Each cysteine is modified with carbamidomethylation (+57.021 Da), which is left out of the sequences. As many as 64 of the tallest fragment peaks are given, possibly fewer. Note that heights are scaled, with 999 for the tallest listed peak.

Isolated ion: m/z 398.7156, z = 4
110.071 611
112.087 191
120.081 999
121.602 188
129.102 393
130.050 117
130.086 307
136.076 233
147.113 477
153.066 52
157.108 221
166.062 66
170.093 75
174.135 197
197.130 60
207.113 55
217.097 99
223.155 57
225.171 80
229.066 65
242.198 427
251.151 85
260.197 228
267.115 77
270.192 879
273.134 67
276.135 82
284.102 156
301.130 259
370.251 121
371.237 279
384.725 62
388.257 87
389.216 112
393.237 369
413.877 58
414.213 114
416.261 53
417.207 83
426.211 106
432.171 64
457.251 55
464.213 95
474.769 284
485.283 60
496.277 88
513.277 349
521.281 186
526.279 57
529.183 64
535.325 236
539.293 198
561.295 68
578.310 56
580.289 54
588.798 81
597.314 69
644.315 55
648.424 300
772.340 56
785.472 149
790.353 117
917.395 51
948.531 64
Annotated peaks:
ion	m/z
imm. F	120.08
b2	270.19
imm. H	110.07
y1	147.11
a2	242.20
y1-H2O	129.10
y6(2+)	393.24
b4	513.28
y1-NH3	130.09
y7(2+)	474.77
a3	371.24
internal-YH	301.13
y4	535.33
imm. Y	136.08
y2	260.20
imm. R-NH3	112.09
y6	785.47
b6-NH3	790.35
internal-YHL	414.21
internal-LFQ	389.22
b7-NH3(2+)	464.21
y3	388.26
internal-HL	251.15
internal-FQ	276.14
y9-NH3(2+)	588.80
y9(2+)	597.31
internal-YH-CO	273.13
internal-MYH	432.17
y7	948.53
y6-NH3(2+)	384.73
a4	485.28
internal-HLFQ	526.28
internal-HL-CO	223.16
b5	644.32
Rank 1: RLENMYHLFQLK (prob. 99%)
Modifications: none | Elemental formula: C73H114N20O18S | Monoisotopic mass: 1590.8341 Da | Backbone bonds with an ion: 9 of 11 | Protein: Spectrin beta chain, erythrocytic (Sptb, P15508) | Order taken from the database: R1-L2, H7-L8

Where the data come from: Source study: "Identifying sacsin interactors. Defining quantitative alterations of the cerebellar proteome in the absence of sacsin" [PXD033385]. The study's record names Homo sapiens and Mus musculus. Recorded for this sample: strain: C57BL/6; material: cerebellum; genotype: Sacs knockout; extract: whole tissue lysate (8 M urea); method: Orbitrap Exploris 480. Peptides were generated by digestion with trypsin. Peptides were fragmented with HCD.